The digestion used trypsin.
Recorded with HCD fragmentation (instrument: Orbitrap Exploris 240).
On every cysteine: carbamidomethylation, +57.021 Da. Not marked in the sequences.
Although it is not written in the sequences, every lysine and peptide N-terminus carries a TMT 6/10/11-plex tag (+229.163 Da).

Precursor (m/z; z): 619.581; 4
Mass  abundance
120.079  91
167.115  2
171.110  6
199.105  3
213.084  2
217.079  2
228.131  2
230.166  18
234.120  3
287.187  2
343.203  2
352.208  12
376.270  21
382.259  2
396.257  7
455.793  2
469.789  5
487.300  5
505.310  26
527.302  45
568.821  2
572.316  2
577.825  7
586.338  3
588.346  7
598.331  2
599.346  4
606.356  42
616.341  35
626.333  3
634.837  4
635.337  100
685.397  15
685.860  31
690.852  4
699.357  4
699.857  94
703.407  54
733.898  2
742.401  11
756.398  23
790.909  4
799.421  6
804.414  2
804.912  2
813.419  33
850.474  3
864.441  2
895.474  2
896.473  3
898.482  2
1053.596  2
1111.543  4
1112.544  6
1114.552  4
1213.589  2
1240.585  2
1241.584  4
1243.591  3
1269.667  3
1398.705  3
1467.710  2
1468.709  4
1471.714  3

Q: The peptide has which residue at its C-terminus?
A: K, that is, lysine.

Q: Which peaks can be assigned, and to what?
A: 376.270 [y1] | 505.310 [y2] | 606.356 [y3] | 703.407 [y4] | 352.208 [y4++] | 850.474 [y5] | 287.187 [b1] | 396.257 [b3++] | 469.789 [b4++] | 1053.596 [b5] | 527.302 [b5++] | 577.825 [b6++] | 1269.667 [b7] | 635.337 [b7++] | 1398.705 [b8] | 699.857 [b8++] | 756.398 [b9++] | 813.419 [b10++] | 487.300 [y2-H2O] | 588.346 [y3-H2O] | 685.397 [y4-H2O] | 343.203 [y4-H2O++] | 568.821 [b6-H2O++] | 626.333 [b7-H2O++] | 690.852 [b8-H2O++] | 804.414 [b10-H2O++] | 804.912 [b10-NH3++] | 171.110 [int PT-CO] | 199.105 [int PT] | 217.079 [int DT] | 228.131 [int LN] | 120.079 [F immonium] | 230.166 [cleaved tag]

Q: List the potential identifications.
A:
1. GFKFDTDELNFPTEK [firm]